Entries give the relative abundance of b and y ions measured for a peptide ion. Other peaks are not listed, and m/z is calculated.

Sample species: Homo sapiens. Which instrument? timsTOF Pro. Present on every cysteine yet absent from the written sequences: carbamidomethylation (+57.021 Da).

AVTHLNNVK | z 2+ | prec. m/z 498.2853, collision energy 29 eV
moz 360.2242 ab 943 assignment y3, moz 409.2194 ab 745 assignment b4, moz 474.2671 ab 809 assignment y4, moz 522.3035 ab 531 assignment b5, moz 587.3511 ab 666 assignment y5,
moz 636.3464 ab 626 assignment b6, moz 724.4100 ab 999 assignment y6, moz 750.3893 ab 365 assignment b7, moz 825.4577 ab 555 assignment y7, moz 849.4577 ab 872 assignment b8,
moz 924.5261 ab 71 assignment y8

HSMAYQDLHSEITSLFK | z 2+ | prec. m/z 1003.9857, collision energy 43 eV
moz 294.1812 ab 999 assignment y2, moz 427.1758 ab 778 assignment b4, moz 590.2391 ab 362 assignment b5, moz 924.5037 ab 575 assignment y8, moz 946.4088 ab 504 assignment b8,
moz 1174.6466 ab 416 assignment y10, moz 1289.6736 ab 575 assignment y11

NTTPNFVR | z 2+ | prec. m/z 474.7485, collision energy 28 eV
moz 216.0979 ab 133 assignment b2, moz 274.1874 ab 59 assignment y2, moz 317.1456 ab 61 assignment b3, moz 414.1983 ab 14 assignment b4, moz 421.2558 ab 45 assignment y3,
moz 535.2987 ab 166 assignment y4, moz 632.3515 ab 999 assignment y5, moz 733.3992 ab 480 assignment y6, moz 834.4468 ab 79 assignment y7

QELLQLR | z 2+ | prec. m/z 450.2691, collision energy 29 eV
moz 288.2030 ab 446 assignment y2, moz 371.1925 ab 358 assignment b3, moz 416.2616 ab 432 assignment y3, moz 484.2766 ab 186 assignment b4, moz 529.3456 ab 823 assignment y4,
moz 612.3351 ab 186 assignment b5, moz 642.4297 ab 999 assignment y5, moz 771.4723 ab 290 assignment y6

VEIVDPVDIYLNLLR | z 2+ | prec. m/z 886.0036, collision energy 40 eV
moz 342.2024 ab 461 assignment b3, moz 441.2708 ab 761 assignment b4, moz 515.3300 ab 433 assignment y4, moz 556.2977 ab 293 assignment b5, moz 628.4141 ab 999 assignment y5,
moz 791.4774 ab 314 assignment y6, moz 867.4458 ab 454 assignment b8, moz 904.5615 ab 440 assignment y7, moz 1019.5884 ab 573 assignment y8, moz 1215.7096 ab 510 assignment y10,
moz 1330.7366 ab 496 assignment y11, moz 1429.8049 ab 496 assignment y12

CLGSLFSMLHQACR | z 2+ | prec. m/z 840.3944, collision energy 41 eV
moz 274.1220 ab 434 assignment b2, moz 331.1435 ab 603 assignment b3, moz 406.1867 ab 613 assignment y3, moz 418.1755 ab 874 assignment b4, moz 531.2595 ab 352 assignment b5,
moz 534.2453 ab 420 assignment y4, moz 671.3042 ab 743 assignment y5, moz 765.3600 ab 275 assignment b7, moz 784.3882 ab 294 assignment y6, moz 896.4005 ab 319 assignment b8,
moz 915.4288 ab 999 assignment y7, moz 1002.4608 ab 323 assignment y8, moz 1009.4846 ab 512 assignment b9, moz 1146.5435 ab 328 assignment b10, moz 1149.5292 ab 270 assignment y9,
moz 1262.6133 ab 270 assignment y10, moz 1349.6453 ab 391 assignment y11, moz 1406.6667 ab 227 assignment y12

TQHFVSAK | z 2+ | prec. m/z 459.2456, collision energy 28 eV
moz 230.1135 ab 102 assignment b2, moz 305.1819 ab 164 assignment y3, moz 367.1725 ab 351 assignment b3, moz 404.2504 ab 211 assignment y4, moz 514.2408 ab 88 assignment b4,
moz 551.3188 ab 992 assignment y5, moz 613.3093 ab 87 assignment b5, moz 688.3777 ab 999 assignment y6, moz 700.3413 ab 112 assignment b6, moz 771.3784 ab 85 assignment b7,
moz 816.4363 ab 65 assignment y7

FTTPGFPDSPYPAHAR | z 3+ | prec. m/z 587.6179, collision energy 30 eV
moz 246.1561 ab 440 assignment y2, moz 383.2150 ab 140 assignment y3, moz 406.2141 ab 333 assignment y7 2+, moz 454.2521 ab 813 assignment y4, moz 551.3049 ab 999 assignment y5,
moz 555.7700 ab 952 assignment y10 2+, moz 629.3042 ab 646 assignment y11 2+, moz 651.3137 ab 613 assignment b6, moz 706.3413 ab 713 assignment y13 2+, moz 714.3682 ab 879 assignment y6,
moz 748.3665 ab 373 assignment b7, moz 756.8651 ab 619 assignment y14 2+, moz 811.4210 ab 766 assignment y7, moz 863.3934 ab 500 assignment b8, moz 898.4530 ab 586 assignment y8,
moz 1013.4799 ab 606 assignment y9, moz 1110.5327 ab 353 assignment y10, moz 1257.6011 ab 67 assignment y11, moz 1314.6226 ab 659 assignment y12

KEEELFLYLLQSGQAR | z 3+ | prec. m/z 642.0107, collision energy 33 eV
moz 387.1874 ab 262 assignment b3, moz 431.2361 ab 265 assignment y4, moz 518.2681 ab 616 assignment y5, moz 518.2827 ab 110 assignment y9 2+, moz 629.3141 ab 356 assignment b5,
moz 646.3267 ab 273 assignment y6, moz 759.4108 ab 999 assignment y7, moz 776.3825 ab 171 assignment b6, moz 872.4948 ab 246 assignment y8, moz 889.4666 ab 201 assignment b7,
moz 1035.5582 ab 94 assignment y9, moz 1052.5299 ab 260 assignment b8, moz 1148.6422 ab 116 assignment y10, moz 1165.6140 ab 144 assignment b9, moz 1278.6980 ab 25 assignment b10

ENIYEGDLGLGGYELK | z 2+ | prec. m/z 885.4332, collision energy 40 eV
moz 244.0928 ab 521 assignment b2, moz 260.1969 ab 559 assignment y2, moz 357.1768 ab 469 assignment b3, moz 389.2395 ab 270 assignment y3, moz 520.2402 ab 436 assignment b4,
moz 649.2828 ab 412 assignment b5, moz 666.3457 ab 999 assignment y6, moz 779.4298 ab 421 assignment y7, moz 836.4512 ab 331 assignment y8, moz 934.4153 ab 450 assignment b8,
moz 949.5353 ab 43 assignment y9, moz 1121.5837 ab 407 assignment y11, moz 1250.6263 ab 223 assignment y12, moz 1413.6897 ab 241 assignment y13

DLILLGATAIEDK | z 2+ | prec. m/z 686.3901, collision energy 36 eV
moz 229.1183 ab 525 assignment b2, moz 455.2864 ab 686 assignment b4, moz 504.2664 ab 813 assignment y4, moz 575.3035 ab 728 assignment y5, moz 676.3512 ab 93 assignment y6,
moz 747.3883 ab 999 assignment y7, moz 797.4767 ab 313 assignment b8, moz 804.4098 ab 931 assignment y8, moz 917.4938 ab 906 assignment y9, moz 1030.5779 ab 914 assignment y10,
moz 1143.6620 ab 880 assignment y11

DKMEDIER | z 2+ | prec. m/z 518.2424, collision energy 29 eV
moz 244.1292 ab 999 assignment b2, moz 375.1697 ab 475 assignment b3, moz 417.2456 ab 688 assignment y3, moz 532.2725 ab 884 assignment y4, moz 661.3151 ab 950 assignment y5,
moz 792.3557 ab 770 assignment y6

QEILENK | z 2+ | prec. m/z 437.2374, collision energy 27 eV
moz 258.1085 ab 432 assignment b2, moz 261.1557 ab 803 assignment y2, moz 390.1983 ab 607 assignment y3, moz 503.2824 ab 999 assignment y4, moz 613.3192 ab 316 assignment b5,
moz 616.3665 ab 467 assignment y5, moz 745.4091 ab 351 assignment y6